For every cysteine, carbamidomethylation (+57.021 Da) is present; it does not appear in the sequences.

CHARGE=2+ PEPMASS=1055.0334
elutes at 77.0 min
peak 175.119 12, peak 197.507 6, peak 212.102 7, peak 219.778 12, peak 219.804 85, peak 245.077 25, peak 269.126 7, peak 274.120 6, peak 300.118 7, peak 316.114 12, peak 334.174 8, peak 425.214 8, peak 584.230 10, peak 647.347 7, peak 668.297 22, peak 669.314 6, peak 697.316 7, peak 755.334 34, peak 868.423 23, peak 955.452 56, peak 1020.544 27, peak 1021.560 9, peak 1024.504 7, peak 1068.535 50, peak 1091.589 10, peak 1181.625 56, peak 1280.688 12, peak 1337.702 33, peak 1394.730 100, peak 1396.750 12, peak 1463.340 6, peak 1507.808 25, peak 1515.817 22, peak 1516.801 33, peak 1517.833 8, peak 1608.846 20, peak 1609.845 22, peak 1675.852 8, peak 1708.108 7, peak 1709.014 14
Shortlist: {"DEAGQTLGGVLLSLSGGESYR": "probable, 90%"}
Modified residues: none | Precursor mass error: +6.5 ppm | Cleavages seen: 15 of 20 | Measured neutral mass: 2108.052 Da | Stretches of unproven order: D1-E2, G4-Q5, G16-E18, S19-Y20
What each peak is: 1394.730 = y14, 1181.625 = y11, 955.452 = y9, 1068.535 = y10, 755.334 = y7, 1337.702 = y13, 245.077 = b2, 1507.808 = y15, 868.423 = y8, 1609.845 = y16 13C, 668.297 = y6, 1608.846 = y16, 175.119 = y1, 1280.688 = y12, 316.114 = b3, 584.230 = b6-18, 425.214 = y3, 1024.504 = b11-17, 697.316 = b7-18

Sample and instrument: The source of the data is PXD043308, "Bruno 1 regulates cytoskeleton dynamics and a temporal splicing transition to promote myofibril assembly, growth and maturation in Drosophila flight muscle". The sample was prepared from Drosophila melanogaster. The proteins underwent trypsin digestion. Fragmentation was carried out by HCD, with Q Exactive HF as the instrument.